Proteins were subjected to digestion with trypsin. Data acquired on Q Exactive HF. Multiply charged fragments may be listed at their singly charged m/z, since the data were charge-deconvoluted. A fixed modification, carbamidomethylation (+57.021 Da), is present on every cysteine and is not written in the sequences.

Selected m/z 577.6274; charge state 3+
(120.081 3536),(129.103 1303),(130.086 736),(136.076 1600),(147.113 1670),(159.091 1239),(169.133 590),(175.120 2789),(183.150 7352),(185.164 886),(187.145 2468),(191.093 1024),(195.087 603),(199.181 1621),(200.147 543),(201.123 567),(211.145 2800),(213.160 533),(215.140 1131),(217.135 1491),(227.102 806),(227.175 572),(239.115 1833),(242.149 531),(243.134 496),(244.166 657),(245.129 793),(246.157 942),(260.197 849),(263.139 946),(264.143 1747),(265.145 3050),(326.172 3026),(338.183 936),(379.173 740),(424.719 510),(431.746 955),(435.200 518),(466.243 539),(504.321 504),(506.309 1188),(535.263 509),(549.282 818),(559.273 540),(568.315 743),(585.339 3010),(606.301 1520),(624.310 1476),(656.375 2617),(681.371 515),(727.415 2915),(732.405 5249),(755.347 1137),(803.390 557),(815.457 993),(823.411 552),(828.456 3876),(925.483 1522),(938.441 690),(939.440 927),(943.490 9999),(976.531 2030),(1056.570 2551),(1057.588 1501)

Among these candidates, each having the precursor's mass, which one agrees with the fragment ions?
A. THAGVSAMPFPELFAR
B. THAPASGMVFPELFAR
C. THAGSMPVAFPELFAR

A, namely THAGVSAMPFPELFAR. Ion types: b and y; matched: 9 for A, 5 for B and 5 for C.

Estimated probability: 0.99
Ions assigned:
| m/z | ion |
|---|---|
| 175.120 | y1+ |
| 246.157 | y2+ |
| 506.309 | y4+ |
| 732.405 | y6+ |
| 976.531 | y8+ |
| 239.115 | b2+ |
| 466.243 | b5+ |
| 624.310 | b7+ |
| 755.347 | b8+ |
| 535.263 | b6-H2O+ |
| 606.301 | b7-H2O+ |
| 120.081 | imm F |